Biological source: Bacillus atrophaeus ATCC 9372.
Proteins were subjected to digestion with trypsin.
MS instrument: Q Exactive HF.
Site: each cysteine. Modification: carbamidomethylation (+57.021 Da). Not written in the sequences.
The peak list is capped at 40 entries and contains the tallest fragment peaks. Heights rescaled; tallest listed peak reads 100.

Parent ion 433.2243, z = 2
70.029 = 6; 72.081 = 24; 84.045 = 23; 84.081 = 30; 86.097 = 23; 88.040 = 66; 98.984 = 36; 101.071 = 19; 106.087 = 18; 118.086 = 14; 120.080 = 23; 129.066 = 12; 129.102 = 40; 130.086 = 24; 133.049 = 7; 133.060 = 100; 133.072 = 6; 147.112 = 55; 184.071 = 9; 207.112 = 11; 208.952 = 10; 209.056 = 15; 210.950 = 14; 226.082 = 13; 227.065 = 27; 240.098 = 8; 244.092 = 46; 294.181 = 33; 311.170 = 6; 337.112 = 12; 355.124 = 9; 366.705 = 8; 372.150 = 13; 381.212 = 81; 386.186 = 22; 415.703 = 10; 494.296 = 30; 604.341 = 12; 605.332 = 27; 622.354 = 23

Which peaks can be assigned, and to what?
147.112: y1 | 294.181: y2 | 381.212: y3 | 494.296: y4 | 622.354: y5 | 244.092: b2 | 372.150: b3 | 129.102: y1-H2O | 130.086: y1-NH3 | 604.341: y5-H2O | 605.332: y5-NH3 | 366.705: y6-H2O 2+ | 226.082: b2-H2O | 227.065: b2-NH3 | 355.124: b3-NH3 | 88.040: a1 | 84.045: imm(Q-NH3) | 84.081: imm(K-NH3) | 86.097: imm(L/I) | 101.071: imm(Q) | 120.080: imm(F)

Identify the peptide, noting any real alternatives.
DQQISFK (0.99)

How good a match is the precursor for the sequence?
A theoretical m/z of 433.2243 puts the error at -0.1 ppm.